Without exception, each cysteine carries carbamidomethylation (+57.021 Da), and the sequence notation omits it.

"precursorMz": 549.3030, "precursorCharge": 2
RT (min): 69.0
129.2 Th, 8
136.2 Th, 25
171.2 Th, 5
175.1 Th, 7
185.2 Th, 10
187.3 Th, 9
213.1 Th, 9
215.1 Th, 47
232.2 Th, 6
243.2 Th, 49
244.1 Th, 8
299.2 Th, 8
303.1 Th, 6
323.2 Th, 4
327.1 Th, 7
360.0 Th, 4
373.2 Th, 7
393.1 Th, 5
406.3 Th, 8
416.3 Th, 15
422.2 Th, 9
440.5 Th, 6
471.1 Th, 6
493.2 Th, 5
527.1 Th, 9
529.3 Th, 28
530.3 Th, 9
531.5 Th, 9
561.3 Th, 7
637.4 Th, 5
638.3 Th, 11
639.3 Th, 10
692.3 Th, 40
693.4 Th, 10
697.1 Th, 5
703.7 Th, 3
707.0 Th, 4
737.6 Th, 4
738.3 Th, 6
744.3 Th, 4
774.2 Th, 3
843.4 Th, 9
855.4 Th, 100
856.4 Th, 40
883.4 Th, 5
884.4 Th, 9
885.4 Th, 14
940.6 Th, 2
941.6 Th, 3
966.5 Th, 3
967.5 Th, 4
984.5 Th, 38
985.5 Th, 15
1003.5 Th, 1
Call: IEYYIIQR
Assignment confidence: almost certain, 99%
Other contenders: nothing close
PTMs: none; Formula: C52H80N12O14; Error: -0.2 ppm; Share of listed intensity explained: 65%; Bonds covered: 7 of 7; Source protein: Titin isoform X1 (ttn.2, A0AC58GHF7); Measured neutral mass: 1096.591 Da; Order not fixed by the main ion series: none
Identified fragments:
855.4: y6
243.2: b2
215.1: a2
856.4: y6 M+1
692.3: y5
984.5: y7
529.3: y4
136.2: immonium Y
416.3: y3
985.5: y7 M+1
693.4: y5 M+1
530.3: y4 M+1
406.3: b3
175.1: y1
303.1: y2
967.5: y7-NH3
966.5: y7-H2O

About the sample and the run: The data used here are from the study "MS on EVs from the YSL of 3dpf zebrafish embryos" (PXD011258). This sample is of Danio rerio origin. Sample details: material: extracellular vesicles. Digestion protease: trypsin. Fragmentation: HCD; instrument: LTQ Orbitrap. Low-resolution MS/MS; allow 0.5 m/z on fragment masses.